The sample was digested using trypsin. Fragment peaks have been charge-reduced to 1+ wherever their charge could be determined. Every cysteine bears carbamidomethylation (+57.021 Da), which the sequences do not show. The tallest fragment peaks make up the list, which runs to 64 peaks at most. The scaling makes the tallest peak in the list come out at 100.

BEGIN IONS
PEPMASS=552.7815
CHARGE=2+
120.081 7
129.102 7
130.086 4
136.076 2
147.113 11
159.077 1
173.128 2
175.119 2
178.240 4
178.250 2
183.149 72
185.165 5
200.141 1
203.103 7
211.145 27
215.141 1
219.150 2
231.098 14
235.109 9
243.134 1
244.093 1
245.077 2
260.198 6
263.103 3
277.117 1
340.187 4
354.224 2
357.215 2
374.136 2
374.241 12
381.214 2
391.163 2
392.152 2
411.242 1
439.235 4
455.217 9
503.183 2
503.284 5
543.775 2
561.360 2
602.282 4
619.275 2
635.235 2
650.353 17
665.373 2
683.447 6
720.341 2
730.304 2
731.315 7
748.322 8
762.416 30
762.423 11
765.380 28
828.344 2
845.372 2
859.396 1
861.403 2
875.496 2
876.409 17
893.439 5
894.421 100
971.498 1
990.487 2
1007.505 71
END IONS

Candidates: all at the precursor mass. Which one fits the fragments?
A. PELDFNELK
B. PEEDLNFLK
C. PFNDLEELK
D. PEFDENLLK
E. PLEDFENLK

E - PLEDFENLK.

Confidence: firm
Annotated peaks: y1 147.113, y2 260.198, y3 374.241, y4 503.284, y5 650.353, y6 765.380, y7 894.421, y8 1007.505, b2 211.145, b3 340.187, b4 455.217, b5 602.282, b7 845.372, y1-18 129.102, y1-17 130.086, y3-17 357.215, y7-18 876.409, y8-17 990.487, b7-17 828.344, a2 183.149, precursor-18^2+ 543.775, int. LE-28 215.141, int. DF-28 235.109, int. LE 243.134, int. EN 244.093, int. ED 245.077, int. DF 263.103, int. FE 277.117, int. FEN 391.163, immonium F 120.081